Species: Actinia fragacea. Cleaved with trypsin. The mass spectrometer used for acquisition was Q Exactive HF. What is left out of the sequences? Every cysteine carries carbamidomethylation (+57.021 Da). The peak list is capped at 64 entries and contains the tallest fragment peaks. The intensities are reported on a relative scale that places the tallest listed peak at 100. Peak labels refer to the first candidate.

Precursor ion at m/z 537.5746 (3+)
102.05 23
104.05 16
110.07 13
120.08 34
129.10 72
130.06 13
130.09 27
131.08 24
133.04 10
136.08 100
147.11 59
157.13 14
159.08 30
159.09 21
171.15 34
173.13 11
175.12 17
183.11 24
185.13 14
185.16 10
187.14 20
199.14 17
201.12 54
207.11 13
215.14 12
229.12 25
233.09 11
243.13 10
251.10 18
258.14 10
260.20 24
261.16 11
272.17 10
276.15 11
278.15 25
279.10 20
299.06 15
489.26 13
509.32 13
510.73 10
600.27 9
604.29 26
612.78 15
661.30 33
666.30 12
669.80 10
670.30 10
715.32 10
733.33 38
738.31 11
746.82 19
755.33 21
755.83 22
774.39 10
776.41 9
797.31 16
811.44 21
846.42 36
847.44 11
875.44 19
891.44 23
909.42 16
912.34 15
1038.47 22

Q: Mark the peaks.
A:
mz,ion
147.11,y(1) +K
276.15,y(2) +E
666.30,y(5) +ENF
909.42,y(7) +DK
1038.47,y(8) +E
612.78,y(9)(2+) +W
669.80,y(10)(2+) +N
755.33,y(12)(2+) +GN
159.08,b(2) +TG
129.10,y(1)-18
130.09,y(1)-17
258.14,y(2)-18
510.73,y(8)-18(2+)
746.82,y(12)-17(2+)
131.08,a(2)
102.05,E immonium
120.08,F immonium
159.09,W immonium
670.30,y(10)(2+) isotope
755.83,y(12)(2+) isotope

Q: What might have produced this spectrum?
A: TGNNWEDKENFEK
Conf.: 0.99